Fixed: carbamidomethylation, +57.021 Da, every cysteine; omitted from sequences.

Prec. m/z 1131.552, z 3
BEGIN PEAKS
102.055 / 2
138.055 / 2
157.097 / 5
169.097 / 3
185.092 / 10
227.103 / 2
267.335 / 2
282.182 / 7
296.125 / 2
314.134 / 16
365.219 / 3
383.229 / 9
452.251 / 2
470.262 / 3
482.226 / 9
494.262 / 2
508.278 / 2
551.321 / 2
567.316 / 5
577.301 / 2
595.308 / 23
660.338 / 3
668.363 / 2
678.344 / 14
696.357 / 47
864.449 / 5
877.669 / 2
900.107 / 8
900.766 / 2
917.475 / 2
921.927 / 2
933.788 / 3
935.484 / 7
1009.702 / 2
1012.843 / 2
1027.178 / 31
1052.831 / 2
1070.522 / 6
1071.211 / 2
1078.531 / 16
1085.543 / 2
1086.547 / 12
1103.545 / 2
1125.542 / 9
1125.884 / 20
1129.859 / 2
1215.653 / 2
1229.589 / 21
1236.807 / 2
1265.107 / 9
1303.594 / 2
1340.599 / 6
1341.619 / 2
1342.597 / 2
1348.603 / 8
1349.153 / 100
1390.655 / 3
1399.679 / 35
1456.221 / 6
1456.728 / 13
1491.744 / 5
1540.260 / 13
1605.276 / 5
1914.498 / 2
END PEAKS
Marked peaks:
  1215.65 y13
  1229.59 y27^2+
  1265.11 y28^2+
  1349.15 y30^2+
  1399.68 y31^2+
  1456.22 y32^2+
  1491.74 y33^2+
  1540.26 y34^2+
  1027.18 y34^3+
  185.09 b2
  314.13 b3
  482.23 b5
  595.31 b6
  696.36 b7
  864.45 b9
  935.48 b10
  296.13 b3-H2O
  577.30 b6-H2O
  678.34 b7-H2O
  917.48 b10-H2O
  1341.62 b30-H2O^2+
  157.10 a2
  567.32 a6
  668.36 a7
  1125.54 precursor-H2O^3+
  1125.88 precursor-NH3^3+
  169.10 int(PA)
  227.10 int(PE)
  282.18 int(PAL)
  365.22 int(PGPL)
  383.23 int(PALT)
  508.28 int(PEPAL)
  551.32 int(PALTPA)
  102.06 immonium E
  1456.73 y32^2+ iso1
Plausible peptides:
* SPEPALTPAAPSGGNGSGSGAREEAPGEAPPGPLPGR, probability 0.90
Mods: none | Elemental formula: C143H226N44O52 | Monoisotopic mass: 3391.6393 Da | Matched intensity: 81% | Taxon: Homo sapiens | Neutral mass: 3391.634 Da | Order not shown by the fragments: S1-P2, P8-A9, P11-E24, A25-R37

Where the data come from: The sample was taken from Homo sapiens. Experimental condition: material: cells; strain: 143B.TK- and its rho0 derivative (mixed); method: SILAC labelling, Q Exactive; silac mix: rho0 cells versus parental 143B.TK- cells. Proteins were proteolysed with trypsin. Note that fragmentation was by HCD.